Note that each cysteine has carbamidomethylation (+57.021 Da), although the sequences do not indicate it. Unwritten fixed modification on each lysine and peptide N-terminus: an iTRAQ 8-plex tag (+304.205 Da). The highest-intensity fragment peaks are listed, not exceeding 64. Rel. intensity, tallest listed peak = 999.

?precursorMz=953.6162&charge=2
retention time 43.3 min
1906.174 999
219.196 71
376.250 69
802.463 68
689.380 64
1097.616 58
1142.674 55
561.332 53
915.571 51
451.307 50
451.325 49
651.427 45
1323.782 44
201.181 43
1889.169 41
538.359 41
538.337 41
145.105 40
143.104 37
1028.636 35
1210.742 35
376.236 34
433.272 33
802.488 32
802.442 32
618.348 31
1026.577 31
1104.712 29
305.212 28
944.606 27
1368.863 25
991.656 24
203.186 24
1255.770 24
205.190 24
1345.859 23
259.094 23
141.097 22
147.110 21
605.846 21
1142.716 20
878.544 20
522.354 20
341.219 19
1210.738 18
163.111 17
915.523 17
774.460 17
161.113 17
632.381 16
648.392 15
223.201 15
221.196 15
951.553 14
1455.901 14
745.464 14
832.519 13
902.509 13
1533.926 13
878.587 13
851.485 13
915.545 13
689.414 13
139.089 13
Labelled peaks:
| m/z | ion |
|---|---|
| 305.21 | whole tag |
| 341.22 | LLN internal |
| 376.25 | b1 |
| 433.27 | b2 |
| 451.33 | y1 |
| 538.36 | y2 |
| 561.33 | b3 |
| 618.35 | b4 |
| 651.43 | y3 |
| 689.38 | b5 |
| 802.46 | b6 |
| 878.54 | y5 |
| 915.55 | b7 |
| 944.61 | parent-18^2+ |
| 991.66 | y6 |
| 1028.64 | b8 |
| 1104.71 | y7 |
| 1142.67 | b9 |
| 1255.77 | b10 |
| 1345.86 | y10 |
| 1368.86 | b11 |
| 1455.90 | b12 |
Leading candidate: AGQGALLLNILSK (almost certain)
Modified residues: only the fixed ones
Calculated mass: 1905.1873 Da
Explained intensity: 28%
Cleavages seen: 12 of 12
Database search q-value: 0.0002
Neutral mass: 1905.218 Da

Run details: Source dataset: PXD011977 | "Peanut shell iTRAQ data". The biological material was derived from Arachis hypogaea. Sample details: run type: fraction series; material: shell; extract: high-pH reversed-phase peptide fraction; itraq channels: mixed treatment conditions. The protein sample was treated with trypsin for digestion. The instrument in this experiment was TripleTOF 5600.